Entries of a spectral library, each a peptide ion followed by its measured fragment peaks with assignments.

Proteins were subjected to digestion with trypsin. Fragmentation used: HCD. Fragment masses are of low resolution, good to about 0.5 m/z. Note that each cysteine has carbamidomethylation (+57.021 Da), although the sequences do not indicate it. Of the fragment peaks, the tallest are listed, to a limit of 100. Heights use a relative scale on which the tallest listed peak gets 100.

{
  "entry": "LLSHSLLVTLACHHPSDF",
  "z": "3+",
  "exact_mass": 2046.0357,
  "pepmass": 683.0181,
  "mz": [157.08,160.07,161.10,166.04,167.10,173.14,176.00,178.02,185.11,187.11,194.05,195.07,197.20,199.24,201.10,208.11,209.99,212.10,213.05,215.38,218.91,225.11,227.13,234.04,235.06,235.99,251.11,253.01,253.88,258.11,270.16,275.07,275.99,278.09,294.05,294.96,296.06,298.19,300.04,312.24,341.08,343.16,368.77,369.24,370.20,385.12,397.19,407.36,410.27,414.06,417.27,425.26,435.07,436.13,437.23,451.31,454.12,465.21,470.11,471.12,472.15,478.18,506.20,510.31,520.26,538.24,559.73,567.16,574.43,584.31,585.18,591.31,598.27,602.32,611.26,619.30,623.44,633.44,634.43,651.33,652.30,653.74,692.49,720.39,734.38,738.52,739.34,746.44,750.35,764.60,765.68,833.59,899.32,946.63,965.62,970.58,971.42,1074.56,1083.49,1184.62],
  "intensity": [16,25,23,20,12,25,39,46,19,18,26,16,17,65,29,16,18,20,13,14,15,61,42,13,32,21,15,15,13,19,14,24,25,16,100,19,13,13,14,27,15,14,12,18,16,18,12,18,14,14,18,17,22,18,17,14,62,40,34,20,67,21,36,12,54,32,12,13,14,27,19,24,12,29,12,44,23,29,23,23,15,14,21,35,25,16,15,19,17,54,14,12,19,12,15,39,16,15,20,28],
  "ann": ["","","","y1+","","","","","","","","","","a2+","","","","","","","","","b2+","","","","","","","","","","","","","","","","","","","","","","","","","","","","","","","","","b4+","","y4+","","","","","","","b5-H2O+","b5+","","","","","","","","y5+","","","","b6-H2O+ or y11-H2O++","","b6+","","","","","","","","b7-H2O+ or y13-H2O++","","b7+","b7+ isotope","","y7+","","","y8+","y8+ isotope","","y9+","y10+"]
}
Assignment confidence: 99%

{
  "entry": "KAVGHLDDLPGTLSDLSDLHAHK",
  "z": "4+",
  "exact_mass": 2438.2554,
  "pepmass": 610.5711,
  "mz": [147.11,155.10,160.03,173.23,178.07,179.05,183.16,185.15,187.13,193.18,195.05,201.07,207.05,209.14,210.09,211.08,212.11,228.12,238.14,247.21,254.05,256.13,266.21,281.19,284.19,294.13,298.16,316.16,322.17,323.21,337.25,341.17,355.15,356.07,361.12,369.27,398.10,404.36,410.28,410.88,418.75,419.29,453.22,459.34,461.31,461.79,466.24,474.25,475.27,476.28,492.27,493.32,494.34,498.00,524.29,525.32,538.72,543.78,552.27,553.28,571.29,572.35,589.36,593.33,593.91,594.38,602.81,603.38,605.40,606.36,637.34,708.43,720.43,721.41,722.39,745.94,746.40,750.42,752.45,758.50,807.46,808.40,819.41,821.41,836.51,837.54,838.54,839.48,920.61,921.56,932.61,949.61,950.58,951.61,952.63,1035.65,1104.63,1122.70,1123.74,1124.68],
  "intensity": [21,47,22,13,100,22,14,15,36,25,16,27,13,28,50,15,18,15,50,14,13,42,28,15,35,14,14,15,18,12,14,13,36,13,15,12,18,26,51,15,43,27,24,13,22,15,13,14,19,14,23,27,14,15,29,13,13,12,13,14,33,15,21,14,19,17,21,14,37,25,22,33,26,17,14,13,19,13,14,12,73,43,23,17,56,22,13,18,29,27,23,74,48,21,19,42,20,63,38,17],
  "ann": ["y1+","","","","","","b2-NH3+","","","","","","","","","","","","","","","","y2-H2O+","","y2+","","","","","","y3-H2O+","","y3+","","","","","","","","b8++","","","","","","","","","","y4+","b5+","","","","","","","","","","","","","","","b12++","","y5+","","","","y6+","","","y14++","","","","","y7+","y7+ isotope","","","b8+","b8+ isotope","","","y8+","","","b9+","b9+ isotope","","","y9+","y10-H2O+","y10+","y10+ isotope",""]
}
Assignment confidence: 99%